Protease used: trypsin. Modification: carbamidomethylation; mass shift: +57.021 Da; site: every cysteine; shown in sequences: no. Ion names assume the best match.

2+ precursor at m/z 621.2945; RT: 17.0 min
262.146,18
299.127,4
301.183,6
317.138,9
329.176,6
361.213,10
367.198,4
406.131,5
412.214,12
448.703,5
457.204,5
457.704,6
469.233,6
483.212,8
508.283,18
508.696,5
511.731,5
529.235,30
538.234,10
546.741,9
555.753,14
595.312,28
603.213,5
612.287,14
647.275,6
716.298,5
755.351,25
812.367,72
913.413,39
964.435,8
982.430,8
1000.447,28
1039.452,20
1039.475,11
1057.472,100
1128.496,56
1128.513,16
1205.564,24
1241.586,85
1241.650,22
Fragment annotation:
* 262.15 = y2 +SR
* 361.21 = y3 +V
* 508.28 = y4 +F
* 595.31 = y5 +S
* 755.35 = y6 +C
* 812.37 = y7 +G
* 913.41 = y8 +T
* 457.20 = y8^2
* 1000.45 = y9 +S
* 1057.47 = y10 +G
* 529.24 = y10^2
* 1128.51 = y11 +A
* 329.18 = b4
* 647.28 = b7 +TGC
* 448.70 = y8-NH3^2
* 982.43 = y9-H2O
* 1039.45 = y10-H2O
* 555.75 = y11-H2O^2
* 412.21 = b5-H2O
* 469.23 = b6-H2O
* 716.30 = b8-H2O
* 301.18 = a4
* 612.29 = parent-H2O^2
* 1241.59 = parent
Ranked matches:
1. LAGSTGCSFVSR (0.99)
Monoisotopic mass: 1240.5870 Da | Error: -10.1 ppm | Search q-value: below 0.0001 | Precursor neutral mass: 1240.574 Da